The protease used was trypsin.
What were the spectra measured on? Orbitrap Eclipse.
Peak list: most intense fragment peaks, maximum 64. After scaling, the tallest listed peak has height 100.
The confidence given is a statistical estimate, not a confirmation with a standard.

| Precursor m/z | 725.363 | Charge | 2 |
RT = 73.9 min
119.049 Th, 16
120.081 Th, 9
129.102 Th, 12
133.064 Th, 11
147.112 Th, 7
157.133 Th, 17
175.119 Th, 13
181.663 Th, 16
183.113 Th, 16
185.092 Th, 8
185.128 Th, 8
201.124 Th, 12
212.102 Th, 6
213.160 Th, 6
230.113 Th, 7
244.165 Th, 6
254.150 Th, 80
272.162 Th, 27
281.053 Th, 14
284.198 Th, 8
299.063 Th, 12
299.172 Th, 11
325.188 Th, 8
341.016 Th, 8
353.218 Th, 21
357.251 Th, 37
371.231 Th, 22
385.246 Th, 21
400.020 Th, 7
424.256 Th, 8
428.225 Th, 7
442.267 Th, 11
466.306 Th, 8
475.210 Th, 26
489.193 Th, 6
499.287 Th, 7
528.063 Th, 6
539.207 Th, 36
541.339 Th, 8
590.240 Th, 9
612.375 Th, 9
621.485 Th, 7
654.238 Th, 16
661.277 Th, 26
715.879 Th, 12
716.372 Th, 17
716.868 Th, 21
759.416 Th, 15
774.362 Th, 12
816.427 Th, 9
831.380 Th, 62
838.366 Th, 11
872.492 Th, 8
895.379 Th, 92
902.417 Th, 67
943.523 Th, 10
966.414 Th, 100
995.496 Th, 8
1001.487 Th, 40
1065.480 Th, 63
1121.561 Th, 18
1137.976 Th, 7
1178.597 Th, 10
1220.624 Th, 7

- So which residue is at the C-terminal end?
  Arginine, symbol R.

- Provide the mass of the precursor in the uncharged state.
  The m/z less the proton mass (1.00728), all multiplied by 2, is 1448.711 Da.

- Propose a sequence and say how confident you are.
  LSAIVAGIADGC[Carbamidomethyl]M[Oxidation]R, probability 0.99

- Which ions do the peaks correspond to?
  [(157.133, "int(AI-CO)"), (175.119, "y1"), (183.113, "b2-H2O"), (185.128, "int(AI)"), (201.124, "b2"), (213.160, "int(IV)"), (244.165, "a3"), (254.150, "b3-H2O"), (272.162, "b3"), (284.198, "int(AIV)"), (357.251, "a4"), (371.231, "int(SAIV)"), (385.246, "b4"), (466.306, "b5-H2O"), (475.210, "y4-CH4SO"), (539.207, "y4"), (590.240, "y5-CH4SO"), (612.375, "b7"), (654.238, "y5"), (661.277, "y6-CH4SO"), (774.362, "y7-CH4SO"), (831.380, "y8-CH4SO"), (838.366, "y7"), (895.379, "y8"), (902.417, "y9-CH4SO"), (966.414, "y9"), (1001.487, "y10-CH4SO"), (1065.480, "y10")]

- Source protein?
  Phosphoribosylformylglycinamidine cyclo-ligase (purM, I6Y4V6), residues 129 to 142.

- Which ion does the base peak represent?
  The signal at m/z 966.414 is annotated y9: the last 9 residues (AGIADGCMR), charge 1+.

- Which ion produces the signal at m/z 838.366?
  The peak at m/z 838.366 is y7: the last 7 residues (IADGCMR), charge 1+.